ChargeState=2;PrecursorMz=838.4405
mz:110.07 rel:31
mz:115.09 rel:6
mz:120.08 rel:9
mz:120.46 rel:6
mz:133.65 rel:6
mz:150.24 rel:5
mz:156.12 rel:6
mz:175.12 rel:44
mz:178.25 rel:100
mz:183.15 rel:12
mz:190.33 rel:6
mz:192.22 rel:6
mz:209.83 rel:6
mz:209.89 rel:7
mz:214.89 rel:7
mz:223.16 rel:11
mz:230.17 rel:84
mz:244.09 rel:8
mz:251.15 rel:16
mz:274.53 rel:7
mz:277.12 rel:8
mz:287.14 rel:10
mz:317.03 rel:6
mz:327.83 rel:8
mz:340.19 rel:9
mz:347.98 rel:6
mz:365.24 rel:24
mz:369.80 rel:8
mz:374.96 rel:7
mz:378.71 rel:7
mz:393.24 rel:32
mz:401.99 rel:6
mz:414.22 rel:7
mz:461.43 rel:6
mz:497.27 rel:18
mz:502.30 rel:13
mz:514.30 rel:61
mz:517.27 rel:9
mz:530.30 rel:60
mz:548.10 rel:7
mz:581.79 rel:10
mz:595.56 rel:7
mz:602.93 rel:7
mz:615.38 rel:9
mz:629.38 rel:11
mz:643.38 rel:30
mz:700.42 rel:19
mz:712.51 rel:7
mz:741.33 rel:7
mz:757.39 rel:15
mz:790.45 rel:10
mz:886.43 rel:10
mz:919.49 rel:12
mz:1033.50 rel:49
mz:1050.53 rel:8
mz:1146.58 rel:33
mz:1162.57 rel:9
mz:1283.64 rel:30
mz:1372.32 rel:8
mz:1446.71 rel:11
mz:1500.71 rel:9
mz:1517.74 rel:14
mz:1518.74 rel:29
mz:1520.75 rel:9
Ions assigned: tag ion (230.17), y4 (514.30), b2 (530.30), y8 (1033.50), y1 (175.12), y9 (1146.58), b1 (393.24), imm H (110.07), y10 (1283.64), b3 (643.38), a1 (365.24), y4-NH3 (497.27), internal-HI (251.15), y6 (757.39), a2 (502.30), b5 (919.49), internal-HI-CO (223.16), b7^2+ (581.79), b4 (790.45), y2-NH3 (287.14), y7 (886.43), internal-EPL (340.19), a3 (615.38), b6^2+ (517.27), b7 (1162.57), imm F (120.08), internal-FE (277.12), internal-EN (244.09)
Proposed peptides:
- [TMT6plex]-YHIFENEPLER [high, 99%]
Modifications: a TMT 6/10/11-plex tag on the N-terminus
Cleavages seen: 8 of 10
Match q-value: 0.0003
Taxon: Desulfitobacterium hafniense
Order taken from the database: P8-E10

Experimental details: The origin of the sample is Desulfitobacterium hafniense DCB-2. The sample: strain: DCB-2; material: cells; extract: OFF-Gel peptide fraction; fraction: 03. The digestion used trypsin. Fragmentation by HCD; spectra measured on Orbitrap Fusion Lumos.